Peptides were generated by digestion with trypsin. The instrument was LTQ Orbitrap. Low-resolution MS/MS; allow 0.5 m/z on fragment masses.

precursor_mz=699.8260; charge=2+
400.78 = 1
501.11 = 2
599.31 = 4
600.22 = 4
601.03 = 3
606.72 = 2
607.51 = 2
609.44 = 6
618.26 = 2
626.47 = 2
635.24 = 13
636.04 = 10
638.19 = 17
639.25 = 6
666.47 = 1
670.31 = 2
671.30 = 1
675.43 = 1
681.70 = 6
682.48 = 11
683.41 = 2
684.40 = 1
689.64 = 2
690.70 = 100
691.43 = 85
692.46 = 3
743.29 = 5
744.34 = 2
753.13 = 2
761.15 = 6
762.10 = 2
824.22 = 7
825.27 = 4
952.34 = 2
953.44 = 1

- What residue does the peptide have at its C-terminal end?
  Tyrosine, symbol Y.

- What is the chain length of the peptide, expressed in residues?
  The peptide has 11 residues.

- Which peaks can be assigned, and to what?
  501.11,y3
638.19,y4
753.13,y5
824.22,y6
606.72,y9^2
635.24,y10^2
761.15,b7
743.29,b7-18
618.26,a6
690.70,precursor-18^2
639.25,y4+i
762.10,b7+i
825.27,y6+i

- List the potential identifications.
  EGPYKADHYRY - 99%

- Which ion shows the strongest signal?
  mz=690.70; ion=precursor-18^2; description=the whole peptide after loss of water

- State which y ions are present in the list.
  y3, y4, y5, y6, y9 and y10.

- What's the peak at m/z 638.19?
  m/z 638.19 is labelled y4, which refers to the last 4 residues (HYRY), charge 1+.

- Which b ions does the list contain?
  b7.